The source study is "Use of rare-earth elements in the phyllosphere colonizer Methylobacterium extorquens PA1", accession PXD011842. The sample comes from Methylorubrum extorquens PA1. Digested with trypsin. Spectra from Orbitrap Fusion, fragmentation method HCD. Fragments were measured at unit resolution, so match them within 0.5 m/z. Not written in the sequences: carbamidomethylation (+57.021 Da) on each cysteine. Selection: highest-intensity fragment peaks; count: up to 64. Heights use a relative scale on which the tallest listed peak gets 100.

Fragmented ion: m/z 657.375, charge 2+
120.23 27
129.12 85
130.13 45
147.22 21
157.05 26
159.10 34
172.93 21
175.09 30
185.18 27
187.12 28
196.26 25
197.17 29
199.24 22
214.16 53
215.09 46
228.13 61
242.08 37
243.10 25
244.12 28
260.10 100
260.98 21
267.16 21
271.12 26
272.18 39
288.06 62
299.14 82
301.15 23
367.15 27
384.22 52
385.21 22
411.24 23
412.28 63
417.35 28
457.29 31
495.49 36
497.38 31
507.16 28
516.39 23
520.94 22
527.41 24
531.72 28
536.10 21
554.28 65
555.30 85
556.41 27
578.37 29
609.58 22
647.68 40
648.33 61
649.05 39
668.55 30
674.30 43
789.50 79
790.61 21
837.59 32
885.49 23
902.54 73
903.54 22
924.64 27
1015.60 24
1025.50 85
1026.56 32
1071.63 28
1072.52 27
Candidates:
- GGIALIDGTVAAQK (prob. 99%)
Mods: none | Elemental formula: C57H100N16O19 | Theoretical neutral mass: 1312.7351 Da | Share of listed intensity explained: 32% | Backbone bonds with an ion: 8 of 13 | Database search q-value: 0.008
Fragment matches:
y1 +K: 147.22
y4 +AAQ: 417.35
y5 +V: 516.39
y7 +GT: 674.30
y8 +D: 789.50
y9 +I: 902.54
y10 +L: 1015.60
b3 +GGI: 228.13
b4 +A: 299.14
b5 +L: 412.28
y1-H2O: 129.12
y9-NH3: 885.49
a4: 271.12
a6: 497.38
precursor-H2O++: 648.33
y8 isotope: 790.61
y9 isotope: 903.54